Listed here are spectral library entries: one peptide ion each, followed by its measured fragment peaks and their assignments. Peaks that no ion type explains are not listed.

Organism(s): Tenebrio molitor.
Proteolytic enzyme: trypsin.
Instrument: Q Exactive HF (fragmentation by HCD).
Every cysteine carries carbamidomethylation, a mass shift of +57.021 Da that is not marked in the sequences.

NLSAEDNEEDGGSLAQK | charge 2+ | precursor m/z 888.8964
129.102 51 (y1-H2O); 130.086 20 (y1-NH3); 147.113 30 (y1); 159.077 14 (int. SA); 200.139 100 (a2); 201.086 13 (int. AE)
202.083 19 (int. GGS); 211.107 19 (b2-NH3); 228.134 82 (b2); 258.145 12 (y2-NH3); 275.171 15 (y2); 297.157 32 (b3-H2O)
315.166 18 (b3); 346.209 28 (y3); 368.192 16 (b4-H2O); 660.365 33 (y7); 775.392 29 (y8); 904.444 36 (y9)
1033.465 14 (y10); 1147.512 25 (y11); 1262.544 30 (y12); 1373.568 14 (y13-H2O); 1391.573 26 (y13); 1462.618 27 (y14)
1549.653 31 (y15)
Probability correct: 99%

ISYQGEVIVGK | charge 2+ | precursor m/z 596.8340
129.102 39 (y1-H2O); 130.087 14 (y1-NH3); 136.076 100 (imm Y); 147.113 24 (y1); 173.129 13 (a2); 201.123 19 (b2)
204.134 17 (y2); 286.140 7 (int. GEV); 303.202 14 (y3); 416.279 8 (y4); 701.421 28 (y7); 812.456 10 (y8-NH3)
829.482 10 (y8); 890.460 8 (b8); 992.546 9 (y9); 1079.568 11 (y10)
Probability correct: 99%

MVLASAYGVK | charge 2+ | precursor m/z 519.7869
129.102 64 (y1-H2O); 130.086 20 (y1-NH3); 136.076 18 (imm Y); 147.113 37 (y1); 203.121 100 (a2); 231.116 31 (b2)
246.181 6 (y2); 292.129 4 (int. AYG); 303.203 13 (y3); 344.197 4 (b3); 466.267 13 (y4); 537.300 5 (y5)
624.337 20 (y6); 695.373 27 (y7); 808.456 52 (y8); 907.521 8 (y9)
Probability correct: 99%

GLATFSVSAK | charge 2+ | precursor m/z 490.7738
120.081 24 (imm F); 129.102 43 (y1-H2O); 130.086 16 (y1-NH3); 143.118 100 (a2); 145.097 6 (int. AT-CO); 147.113 29 (y1)
159.076 4 (int. SA); 171.113 50 (b2); 173.092 9 (int. AT); 187.108 4 (int. SV); 200.139 4 (y2-H2O); 201.123 8 (y2-NH3)
218.150 8 (y2); 221.128 5 (int. TF-CO); 231.114 4 (int. TF-H2O); 242.150 9 (b3); 249.124 4 (int. TF); 258.145 3 (int. VSA)
305.182 24 (y3); 343.198 3 (b4); 396.716 5 (y8-H2O^2); 404.251 7 (y4); 481.765 3 (prec-H2O^2); 638.350 23 (y6)
739.399 24 (y7); 792.425 13 (y8-H2O); 810.435 33 (y8)
Probability correct: 99%